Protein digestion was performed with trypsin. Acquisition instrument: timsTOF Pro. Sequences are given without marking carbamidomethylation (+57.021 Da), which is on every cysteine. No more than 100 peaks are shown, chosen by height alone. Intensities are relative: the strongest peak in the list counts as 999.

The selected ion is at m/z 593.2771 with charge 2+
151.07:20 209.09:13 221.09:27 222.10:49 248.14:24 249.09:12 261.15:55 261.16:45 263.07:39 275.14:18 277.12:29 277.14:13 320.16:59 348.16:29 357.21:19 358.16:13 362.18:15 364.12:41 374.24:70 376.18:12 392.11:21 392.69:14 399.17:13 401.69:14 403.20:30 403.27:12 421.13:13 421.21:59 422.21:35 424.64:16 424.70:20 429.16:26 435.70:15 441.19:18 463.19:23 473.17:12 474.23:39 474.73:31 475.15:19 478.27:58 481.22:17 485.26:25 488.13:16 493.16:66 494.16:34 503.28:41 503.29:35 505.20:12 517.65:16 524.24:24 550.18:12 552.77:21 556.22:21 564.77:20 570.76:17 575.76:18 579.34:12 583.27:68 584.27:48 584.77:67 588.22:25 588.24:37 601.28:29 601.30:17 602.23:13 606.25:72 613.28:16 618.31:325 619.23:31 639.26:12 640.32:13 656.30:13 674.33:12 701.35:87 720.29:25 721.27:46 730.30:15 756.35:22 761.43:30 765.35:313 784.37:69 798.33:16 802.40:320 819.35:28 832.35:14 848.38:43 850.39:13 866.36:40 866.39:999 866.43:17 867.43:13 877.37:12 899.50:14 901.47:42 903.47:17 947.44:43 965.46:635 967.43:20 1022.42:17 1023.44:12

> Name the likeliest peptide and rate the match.
GYVTM[+15.9949]DELNK
Match probability: 0.99
Runners-up: -

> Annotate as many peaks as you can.
| m/z | ion |
|---|---|
| 261.15 | y2+ |
| 374.24 | y3+ |
| 503.28 | y4+ |
| 618.31 | y5+ |
| 765.35 | y6+ |
| 866.39 | y7+ |
| 965.46 | y8+ |
| 564.77 | y9++ |
| 221.09 | b2+ |
| 320.16 | b3+ |
| 421.21 | b4+ |
| 357.21 | y3-NH3+ |
| 485.26 | y4-H2O+ |
| 601.28 | y5-NH3+ |
| 802.40 | y7-CH4SO+ |
| 848.38 | y7-H2O+ |
| 424.70 | y7-H2O++ |
| 901.47 | y8-CH4SO+ |
| 947.44 | y8-H2O+ |
| 474.23 | y8-H2O++ |
| 403.20 | b4-H2O+ |
| 1022.42 | b9-NH3+ |
| 584.77 | parent-NH3++ |
| 249.09 | internal TM[+15.9949] |
| 263.07 | internal M[+15.9949]D |
| 348.16 | internal VTM[+15.9949] |
| 358.16 | internal DEL |
| 364.12 | internal TM[+15.9949]D |
| 392.11 | internal M[+15.9949]DE |
| 463.19 | internal VTM[+15.9949]D |
| 493.16 | internal TM[+15.9949]DE |
| 505.20 | internal M[+15.9949]DEL |
| 422.21 | b4+ 13C |
| 474.73 | y8-H2O++ 13C |
| 494.16 | internal TM[+15.9949]DE 13C |